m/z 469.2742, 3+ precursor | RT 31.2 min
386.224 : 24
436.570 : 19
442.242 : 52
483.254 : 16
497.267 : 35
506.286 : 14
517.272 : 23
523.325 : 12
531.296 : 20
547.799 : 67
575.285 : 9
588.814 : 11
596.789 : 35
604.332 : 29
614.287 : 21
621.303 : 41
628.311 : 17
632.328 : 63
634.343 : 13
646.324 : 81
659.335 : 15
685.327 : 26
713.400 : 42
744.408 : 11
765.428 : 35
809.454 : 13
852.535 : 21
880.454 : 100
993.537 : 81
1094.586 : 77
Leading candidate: VVITIDNQTFKK - confident, 99%
PTMs: none
Chemical formula: C64H108N16O19
Precursor error: +2.2 ppm
Matched intensity: 43%
Bonds covered: 6 of 11
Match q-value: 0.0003
Fragment assignments:
497.267 y8++
523.325 y4
547.799 y9++
604.332 y10++
765.428 y6
880.454 y7
993.537 y8
1094.586 y9

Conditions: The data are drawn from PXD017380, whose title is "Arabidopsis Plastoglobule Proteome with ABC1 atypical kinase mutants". The analysed material came from Arabidopsis thaliana. Sample details: strain: Col-0; time: 2.5 weeks growth; medium: soil, 16 hour photoperiod. Enzymatic digestion was performed using trypsin. The spectra were recorded on Q Exactive.